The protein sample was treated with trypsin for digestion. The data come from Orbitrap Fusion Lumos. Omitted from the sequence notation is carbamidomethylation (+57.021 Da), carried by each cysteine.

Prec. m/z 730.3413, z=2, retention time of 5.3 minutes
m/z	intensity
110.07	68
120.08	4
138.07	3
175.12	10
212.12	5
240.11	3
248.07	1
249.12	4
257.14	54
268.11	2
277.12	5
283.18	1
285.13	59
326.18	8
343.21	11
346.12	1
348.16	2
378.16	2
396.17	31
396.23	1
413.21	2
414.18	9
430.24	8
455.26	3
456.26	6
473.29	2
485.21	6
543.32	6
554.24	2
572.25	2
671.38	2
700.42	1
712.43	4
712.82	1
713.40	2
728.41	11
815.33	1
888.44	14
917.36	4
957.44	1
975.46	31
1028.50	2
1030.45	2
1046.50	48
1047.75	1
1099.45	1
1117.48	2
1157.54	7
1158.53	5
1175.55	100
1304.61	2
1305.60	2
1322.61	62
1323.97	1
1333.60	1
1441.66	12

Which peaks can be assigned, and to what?
y1 +R at 175.12, y3 +PA at 343.21, y4 +S at 430.24, y5 +L at 543.32, y6 +Q at 671.38, y7 +G at 728.41, y8 +C at 888.44, y9 +S at 975.46, y10 +A at 1046.50, y11 +E at 1175.55, y12 +F at 1322.61, b2 +HF at 285.13, b3 +E at 414.18, b4 +A at 485.21, b5 +S at 572.25, b8 +CGQ at 917.36, b9 +L at 1030.45, b10 +S at 1117.48, y3-NH3 at 326.18, y4-NH3 at 413.21, y11-H2O at 1157.54, y12-H2O at 1304.61, b3-H2O at 396.17, b5-H2O at 554.24, b10-H2O at 1099.45, a2 at 257.14, int(SC) at 248.07, int(FE-CO) at 249.12, int(FE) at 277.12, int(CGQ) at 346.12, int(FEA) at 348.16, immonium H at 110.07, immonium F at 120.08

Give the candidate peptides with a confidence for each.
HFEASCGQLSPAR - 99%

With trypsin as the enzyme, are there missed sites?
No missed cleavages.